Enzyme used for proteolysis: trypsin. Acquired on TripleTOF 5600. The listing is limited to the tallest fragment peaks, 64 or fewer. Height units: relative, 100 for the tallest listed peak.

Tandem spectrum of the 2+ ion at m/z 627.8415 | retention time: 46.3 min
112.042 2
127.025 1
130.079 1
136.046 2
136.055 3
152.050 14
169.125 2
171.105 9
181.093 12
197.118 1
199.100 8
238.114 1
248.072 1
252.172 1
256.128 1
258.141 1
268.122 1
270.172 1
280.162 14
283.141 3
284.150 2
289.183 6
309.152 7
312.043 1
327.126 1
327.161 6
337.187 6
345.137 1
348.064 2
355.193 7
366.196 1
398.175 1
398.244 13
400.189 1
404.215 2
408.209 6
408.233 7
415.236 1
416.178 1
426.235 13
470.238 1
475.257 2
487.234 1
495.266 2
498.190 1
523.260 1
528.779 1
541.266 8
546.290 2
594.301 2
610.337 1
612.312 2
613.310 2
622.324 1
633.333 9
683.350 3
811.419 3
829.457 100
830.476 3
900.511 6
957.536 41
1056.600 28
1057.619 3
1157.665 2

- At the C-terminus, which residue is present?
  K (lysine).

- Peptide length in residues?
  Residue count: 14.

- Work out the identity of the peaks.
  y3 = 289.183 | y4 = 404.215 | y5 = 475.257 | y6 = 546.290 | y7 = 633.333 | y9 = 829.457 | y12^2 = 528.779 | b4 = 355.193 | b5 = 426.235 | y9-H2O = 811.419 | b3-H2O = 280.162 | b4-H2O = 337.187 | a5 = 398.244 | int. PVSAAD = 541.266

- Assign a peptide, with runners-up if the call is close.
  PTVGAPVSAADAAK (0.99)

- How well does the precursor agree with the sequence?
  The error is +5.5 ppm, given a calculated m/z of 627.8381.

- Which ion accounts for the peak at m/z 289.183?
  The ion at m/z 289.183 is y3, corresponding to the last 3 residues (AAK), charge 1+.